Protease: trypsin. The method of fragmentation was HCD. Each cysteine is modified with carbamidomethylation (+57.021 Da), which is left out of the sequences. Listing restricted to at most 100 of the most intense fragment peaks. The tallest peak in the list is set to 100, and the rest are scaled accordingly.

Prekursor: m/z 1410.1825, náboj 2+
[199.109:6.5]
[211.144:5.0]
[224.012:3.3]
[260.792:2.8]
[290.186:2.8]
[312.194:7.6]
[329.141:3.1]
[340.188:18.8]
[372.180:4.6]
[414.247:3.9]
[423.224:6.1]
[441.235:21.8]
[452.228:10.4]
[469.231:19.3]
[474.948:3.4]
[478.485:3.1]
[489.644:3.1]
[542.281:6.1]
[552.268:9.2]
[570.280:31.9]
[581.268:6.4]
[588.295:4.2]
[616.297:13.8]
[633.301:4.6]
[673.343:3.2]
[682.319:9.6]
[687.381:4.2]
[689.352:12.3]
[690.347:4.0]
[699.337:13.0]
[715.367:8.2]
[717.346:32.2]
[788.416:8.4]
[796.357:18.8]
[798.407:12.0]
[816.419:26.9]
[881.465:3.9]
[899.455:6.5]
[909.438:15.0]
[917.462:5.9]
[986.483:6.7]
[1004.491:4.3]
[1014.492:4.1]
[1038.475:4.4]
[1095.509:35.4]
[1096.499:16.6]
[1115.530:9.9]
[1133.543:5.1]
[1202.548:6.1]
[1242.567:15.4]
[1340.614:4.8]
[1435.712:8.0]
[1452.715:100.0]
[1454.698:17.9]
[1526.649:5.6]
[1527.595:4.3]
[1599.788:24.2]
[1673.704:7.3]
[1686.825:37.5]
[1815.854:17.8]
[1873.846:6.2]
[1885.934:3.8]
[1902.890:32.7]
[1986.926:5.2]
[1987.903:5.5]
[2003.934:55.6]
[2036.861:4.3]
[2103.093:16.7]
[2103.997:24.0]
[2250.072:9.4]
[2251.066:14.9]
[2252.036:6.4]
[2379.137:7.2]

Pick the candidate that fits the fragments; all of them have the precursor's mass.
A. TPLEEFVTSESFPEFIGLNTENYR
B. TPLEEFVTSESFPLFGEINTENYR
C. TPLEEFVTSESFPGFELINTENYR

TPLEEFVTSESFPLFGEINTENYR, labeled B. Matched b and y ions: 22 for A, 25 for B and 22 for C.

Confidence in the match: 0.99
Marked peaks:
199.109,b2+
211.144,internal PL
312.194,b3+
340.188,internal PLE
423.224,b4-H2O+
441.235,b4+
452.228,y3+
469.231,internal PLEE
542.281,a5+
552.268,b5-H2O+
570.280,b5+
581.268,y4+
616.297,internal PLEEF
682.319,y5+
689.352,a6+
699.337,b6-H2O+
715.367,internal PLEEFV
717.346,b6+
788.416,a7+
796.357,y6+
798.407,b7-H2O+
816.419,b7+
899.455,b8-H2O+
909.438,y7+
917.462,b8+
986.483,b9-H2O+
1004.491,b9+
1038.475,y8+
1095.509,y9+
1115.530,b10-H2O+
1133.543,b10+
1202.548,b11-H2O+
1242.567,y10+
1435.712,y12-NH3+
1452.715,y12+
1599.788,y13+
1686.825,y14+
1815.854,y15+
1902.890,y16+
1986.926,y17-NH3+
2003.934,y17+
2250.072,y19+
2251.066,y19+ isotope
2379.137,y20+